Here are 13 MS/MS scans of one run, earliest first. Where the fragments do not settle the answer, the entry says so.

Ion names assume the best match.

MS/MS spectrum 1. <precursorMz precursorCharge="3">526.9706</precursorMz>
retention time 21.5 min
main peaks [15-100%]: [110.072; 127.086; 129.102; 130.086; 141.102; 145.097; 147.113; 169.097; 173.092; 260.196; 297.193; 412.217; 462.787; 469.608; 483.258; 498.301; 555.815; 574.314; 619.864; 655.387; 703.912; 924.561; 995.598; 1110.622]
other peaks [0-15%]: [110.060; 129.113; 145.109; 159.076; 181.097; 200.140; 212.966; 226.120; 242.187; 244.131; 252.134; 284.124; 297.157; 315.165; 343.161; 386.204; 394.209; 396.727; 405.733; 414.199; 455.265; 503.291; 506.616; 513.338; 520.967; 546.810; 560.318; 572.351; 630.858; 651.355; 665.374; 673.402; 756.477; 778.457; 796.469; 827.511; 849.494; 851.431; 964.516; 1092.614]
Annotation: 129.102 is y1-H2O | 129.113 is imm R | 130.086 is y1-NH3 | 141.102 is internal PA-CO | 145.097 is a2 | 147.113 is y1 | 159.076 is internal AS | 169.097 is internal PA | 173.092 is b2 | 200.140 is internal AK | 242.187 is y2-H2O | 244.131 is internal KD | 252.134 is b3-H2O | 260.196 is y2 | 284.124 is internal DAP | 297.193 is internal PAK | 315.165 is internal AKD | 386.204 is internal AKDA | 412.217 is b9^2 | 462.787 is y9^2 | 469.608 is y14^3 | 483.258 is internal PAKDA | 498.301 is y10^2 | 503.291 is y15^3 | 513.338 is y5 | 520.967 is prec-H2O^3 | 546.810 is y11-H2O^2 | 555.815 is y11^2 | 619.864 is y12^2 | 651.355 is b14-H2O^2 | 655.387 is y13^2 | 703.912 is y14^2 | 756.477 is y7 | 827.511 is y8 | 924.561 is y9 | 995.598 is y10 | 1092.614 is y11-H2O | 1110.622 is y11
Peptide candidates:
* ATPAKDAPASRPGVLK [99%]
Cleavages seen: 12 of 15; Neutral mass: 1577.890 Da

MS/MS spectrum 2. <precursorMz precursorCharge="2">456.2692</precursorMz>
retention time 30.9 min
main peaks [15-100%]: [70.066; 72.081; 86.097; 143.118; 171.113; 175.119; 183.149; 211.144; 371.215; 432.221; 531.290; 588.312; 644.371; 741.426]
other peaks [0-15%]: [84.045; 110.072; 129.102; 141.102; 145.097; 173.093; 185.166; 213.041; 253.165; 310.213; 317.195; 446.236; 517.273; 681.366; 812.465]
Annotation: 70.066 is imm P | 72.081 is imm V | 84.045 is imm E-H2O | 86.097 is imm L/I | 143.118 is a2 | 171.113 is b2 | 175.119 is y1 | 183.149 is internal PL-CO | 211.144 is internal PL | 310.213 is internal PLV | 371.215 is y6^2 | 432.221 is y3 | 531.290 is y4 | 644.371 is y5 | 741.426 is y6 | 812.465 is y7
Peptide candidates:
* VAPLVQER [99%]
Cleavages seen: 6 of 7; Neutral mass: 910.524 Da
Probably co-isolated: LRPGEQVAAEAAR (3+), giving 317.195 is y3 | 446.236 is y4 | 517.273 is y5 | 588.312 is y6 | 681.366 is b6

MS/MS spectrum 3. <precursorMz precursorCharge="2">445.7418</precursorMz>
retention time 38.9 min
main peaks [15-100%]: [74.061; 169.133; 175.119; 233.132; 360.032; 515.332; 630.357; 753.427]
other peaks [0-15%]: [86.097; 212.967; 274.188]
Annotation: 86.097 is imm L/I | 175.119 is y1 | 233.132 is a2 | 274.188 is y2 | 515.332 is y4 | 630.357 is y5
Peptide candidates:
* M[Oxidation]IDQLVR [98%]
Cleavages seen: 4 of 6; Neutral mass: 889.469 Da

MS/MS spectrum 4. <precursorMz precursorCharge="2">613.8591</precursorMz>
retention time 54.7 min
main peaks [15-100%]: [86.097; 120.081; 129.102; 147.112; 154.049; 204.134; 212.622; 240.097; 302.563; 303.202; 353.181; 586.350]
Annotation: 86.097 is imm L/I | 129.102 is y1-H2O | 147.112 is y1 | 204.134 is y2 | 240.097 is b2-NH3 | 303.202 is y3 | 353.181 is b3-NH3 | 586.350 is y6
Peptide candidates:
* QQLATVPSVVGK [90%]
Cleavages seen: 4 of 11; Neutral mass: 1225.704 Da

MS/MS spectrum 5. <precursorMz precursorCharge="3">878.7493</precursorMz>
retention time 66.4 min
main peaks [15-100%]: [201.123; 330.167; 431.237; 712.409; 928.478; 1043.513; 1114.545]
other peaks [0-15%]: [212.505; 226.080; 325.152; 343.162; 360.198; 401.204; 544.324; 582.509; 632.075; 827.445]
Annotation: 201.123 is b2 | 330.167 is b3 | 343.162 is internal PSGT | 360.198 is y3 | 401.204 is b4 | 431.237 is y4 | 544.324 is y5 | 712.409 is y7 | 827.445 is y8 | 928.478 is y9 | 1043.513 is y10 | 1114.545 is y11
Peptide candidates:
* TVEAPSGTTTGFENQADTDPAIAANR [90%]
Cleavages seen: 11 of 25; Neutral mass: 2633.226 Da

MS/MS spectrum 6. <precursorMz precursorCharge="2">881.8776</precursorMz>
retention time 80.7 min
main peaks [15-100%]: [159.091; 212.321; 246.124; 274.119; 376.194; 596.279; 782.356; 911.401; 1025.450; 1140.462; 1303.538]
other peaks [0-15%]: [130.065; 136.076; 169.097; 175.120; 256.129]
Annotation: 136.076 is imm Y | 159.091 is imm W | 169.097 is b2-H2O | 175.120 is y1 | 246.124 is internal SW-CO | 256.129 is b3-H2O | 274.119 is internal SW | 376.194 is y3 | 596.279 is y5 | 782.356 is y6 | 911.401 is y7 | 1025.450 is y8 | 1140.462 is y9 | 1303.538 is y10
Peptide candidates:
* VSSWYDNEWGYSNR [99%]
Cleavages seen: 8 of 13; Neutral mass: 1761.741 Da

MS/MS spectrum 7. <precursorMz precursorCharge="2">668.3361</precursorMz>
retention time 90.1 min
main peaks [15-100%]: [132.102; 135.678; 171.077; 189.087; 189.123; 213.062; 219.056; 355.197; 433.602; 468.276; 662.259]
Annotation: 132.102 is y1 | 171.077 is b2-H2O | 189.087 is b2 | 189.123 is y2 | 355.197 is internal PVSA | 662.259 is b7-H2O
Peptide candidates:
* STSTDSTPVSAIGL [60%]
Neutral mass: 1334.658 Da

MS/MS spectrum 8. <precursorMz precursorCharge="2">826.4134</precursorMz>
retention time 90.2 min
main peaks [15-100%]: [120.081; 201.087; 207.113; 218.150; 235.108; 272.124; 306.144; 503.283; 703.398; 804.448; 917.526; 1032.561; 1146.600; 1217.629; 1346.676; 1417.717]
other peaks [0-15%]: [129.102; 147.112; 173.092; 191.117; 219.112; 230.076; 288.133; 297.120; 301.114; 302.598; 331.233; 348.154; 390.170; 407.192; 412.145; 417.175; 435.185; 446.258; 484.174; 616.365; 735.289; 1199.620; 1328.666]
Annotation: 120.081 is imm F | 129.102 is y1-H2O | 147.112 is y1 | 173.092 is internal AE-CO | 191.117 is internal FA-CO | 201.087 is internal AE | 207.113 is a2 | 218.150 is y2 | 219.112 is internal FA | 230.076 is internal ND | 235.108 is b2 | 272.124 is internal AEA | 288.133 is b3-H2O | 301.114 is internal AND | 306.144 is b3 | 331.233 is y3 | 348.154 is internal FAE | 407.192 is a4 | 417.175 is b4-H2O | 435.185 is b4 | 446.258 is y4 | 503.283 is y5 | 616.365 is y6 | 703.398 is y7 | 735.289 is b7 | 804.448 is y8 | 917.526 is y9 | 1032.561 is y10 | 1146.600 is y11 | 1199.620 is y12-H2O | 1217.629 is y12 | 1328.666 is y13-H2O | 1346.676 is y13 | 1417.717 is y14
Peptide candidates:
* SFAEANDLTSIGDLAK [99%]
Cleavages seen: 14 of 15; Neutral mass: 1650.812 Da

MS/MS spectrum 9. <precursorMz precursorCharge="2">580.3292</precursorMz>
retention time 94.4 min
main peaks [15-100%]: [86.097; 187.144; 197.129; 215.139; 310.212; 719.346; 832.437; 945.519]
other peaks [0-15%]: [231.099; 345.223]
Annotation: 86.097 is imm L/I | 187.144 is a2 | 197.129 is b2-H2O | 215.139 is b2 | 310.212 is b3-H2O | 345.223 is y3 | 719.346 is y7 | 832.437 is y8 | 945.519 is y9
Peptide candidates:
* LTLLGMADAVR [90%]
Cleavages seen: 4 of 10; Neutral mass: 1158.644 Da

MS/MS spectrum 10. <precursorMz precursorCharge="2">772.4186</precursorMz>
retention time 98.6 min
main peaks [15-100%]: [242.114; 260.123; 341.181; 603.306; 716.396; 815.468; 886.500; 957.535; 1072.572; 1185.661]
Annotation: 242.114 is b3-H2O | 260.123 is b3 | 341.181 is b4-H2O | 603.306 is y5 | 716.396 is y6 | 815.468 is y7 | 886.500 is y8 | 957.535 is y9 | 1072.572 is y10 | 1185.661 is y11
Peptide candidates:
* TGTVLDAAVLIEGER [99%]
Cleavages seen: 8 of 14; Neutral mass: 1542.823 Da

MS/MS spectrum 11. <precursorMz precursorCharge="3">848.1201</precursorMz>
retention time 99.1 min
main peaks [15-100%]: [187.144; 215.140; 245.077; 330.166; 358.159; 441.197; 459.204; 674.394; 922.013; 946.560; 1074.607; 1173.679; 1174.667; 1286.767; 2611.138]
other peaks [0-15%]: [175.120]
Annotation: 175.120 is y1 | 187.144 is a2 | 215.140 is b2 | 245.077 is internal DE | 330.166 is b3 | 358.159 is internal LDE | 441.197 is b4-H2O | 459.204 is b4 | 674.394 is y6 | 946.560 is y9 | 1074.607 is y10 | 1173.679 is y11 | 1286.767 is y12
Peptide candidates:
* TLDELEPDETLLVQSGKPVGVFR [90%]
Cleavages seen: 9 of 22; Neutral mass: 2541.338 Da

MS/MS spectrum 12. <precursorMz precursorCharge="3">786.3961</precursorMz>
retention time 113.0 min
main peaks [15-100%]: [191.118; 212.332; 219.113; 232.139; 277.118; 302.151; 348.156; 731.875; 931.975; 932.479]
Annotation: 191.118 is a2 | 219.113 is b2 | 232.139 is y2 | 277.118 is internal FE | 302.151 is internal FPG | 348.156 is b3 | 731.875 is y12^2 | 931.975 is y16^2
Peptide candidates:
* AFEFPGFVPAYIRPQFEEGR [90%]
Cleavages seen: 5 of 19; Neutral mass: 2356.166 Da

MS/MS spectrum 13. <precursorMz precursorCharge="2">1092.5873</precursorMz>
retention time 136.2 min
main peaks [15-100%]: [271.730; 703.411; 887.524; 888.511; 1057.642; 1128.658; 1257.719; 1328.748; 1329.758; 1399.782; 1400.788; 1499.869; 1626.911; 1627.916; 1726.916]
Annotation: 703.411 is y6 | 887.524 is y8 | 1057.642 is y10 | 1128.658 is y11 | 1257.719 is y12 | 1328.748 is y13 | 1329.758 is y13 M+1 | 1399.782 is y14 | 1400.788 is y14 M+1 | 1626.911 is y17
Peptide candidates:
* GGDAGTVGAVAAEAGIALSTLVQR [90%]
Cleavages seen: 8 of 23; Neutral mass: 2183.160 Da

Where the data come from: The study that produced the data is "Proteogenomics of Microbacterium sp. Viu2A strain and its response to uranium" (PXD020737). Organism: Microbacterium sp. Proteins separated briefly by SDS-PAGE, excised as polyacrylamide bands, trypsin-digested; peptides analysed by nanoLC-MS/MS on a Q Exactive HF with a 180-min gradient. Sample details: strain: Viu2A. Peptides were produced with trypsin as the protease. The instrument used was Q Exactive HF.